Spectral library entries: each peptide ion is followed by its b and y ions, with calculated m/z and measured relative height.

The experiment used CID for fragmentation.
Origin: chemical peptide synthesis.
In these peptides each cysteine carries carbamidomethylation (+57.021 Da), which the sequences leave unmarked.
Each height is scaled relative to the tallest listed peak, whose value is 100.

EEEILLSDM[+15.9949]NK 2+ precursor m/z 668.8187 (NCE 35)
610.250 = 100 <y5>
723.334 = 59 <y6>
836.418 = 48 <y7>
727.387 = 28 <b6>
523.218 = 21 <y4>
614.303 = 19 <b5>
949.502 = 10 <y8>
501.219 = 8 <b4>
814.419 = 8 <b7>
388.135 = 7 <b3>
1078.545 = 6 <y9>
408.191 = 4 <y3>
539.776 = 3 <y9^2+>
604.297 = 3 <y10^2+>
259.092 = 2 <b2>
929.446 = 2 <b8>
1190.525 = 2 <b10>
261.156 = 1 <y2>
418.713 = 1 <y7^2+>
475.255 = 1 <y8^2+>
1076.482 = 1 <b9>

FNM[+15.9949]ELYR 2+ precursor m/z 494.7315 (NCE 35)
727.344 = 100 <y5>
338.182 = 53 <y2>
580.309 = 49 <y4>
262.119 = 34 <b2>
451.266 = 30 <y3>
421.197 = 28 <y6^2+>
364.176 = 23 <y5^2+>
409.154 = 17 <b3>
841.387 = 16 <y6>
175.119 = 14 <y1>
651.281 = 12 <b5>
538.197 = 9 <b4>
814.344 = 8 <b6>

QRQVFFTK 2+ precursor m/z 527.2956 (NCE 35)
806.431 = 100 <b6>
659.362 = 71 <b5>
907.478 = 61 <b7>
395.229 = 43 <y3>
512.294 = 43 <b4>
248.160 = 38 <y2>
542.297 = 25 <y4>
925.525 = 14 <y7>
641.366 = 13 <y5>
463.266 = 12 <y7^2+>
769.424 = 12 <y6>
454.243 = 11 <b7^2+>
285.167 = 10 <b2>
413.226 = 6 <b3>
321.186 = 4 <y5^2+>
403.719 = 4 <b6^2+>
330.185 = 3 <b5^2+>
385.216 = 3 <y6^2+>

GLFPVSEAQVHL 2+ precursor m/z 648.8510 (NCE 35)
490.264 = 100 <y9^2+>
979.521 = 53 <y9>
563.798 = 38 <y10^2+>
783.400 = 14 <y7>
318.181 = 11 <b3>
801.414 = 7 <b8>
496.288 = 6 <y4>
514.302 = 6 <b5>
567.325 = 6 <y5>
583.304 = 6 <b11^2+>
601.334 = 6 <b6>
620.340 = 6 <y11^2+>
696.367 = 5 <y6>
730.377 = 4 <b7>
882.468 = 4 <y8>
269.161 = 2 <y2>
368.229 = 2 <y3>
929.473 = 2 <b9>
1028.541 = 2 <b10>
1126.589 = 2 <y10>
415.234 = 1 <b4>
441.738 = 1 <y8^2+>

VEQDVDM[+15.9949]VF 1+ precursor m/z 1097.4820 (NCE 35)
932.403 = 100 <b8>
833.335 = 26 <b7>
869.371 = 11 <y7>
686.299 = 7 <b6>
571.272 = 5 <b5>
472.204 = 2 <b4>
527.217 = 2 <y4>
626.285 = 2 <y5>
741.312 = 2 <y6>

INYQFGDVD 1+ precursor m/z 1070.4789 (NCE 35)
937.441 = 100 <b8>
838.373 = 32 <b7>
843.352 = 20 <y7>
666.325 = 15 <b5>
680.289 = 10 <y6>
552.230 = 9 <y5>
519.256 = 4 <b4>
723.346 = 4 <b6>
957.395 = 4 <y8>
391.198 = 3 <b3>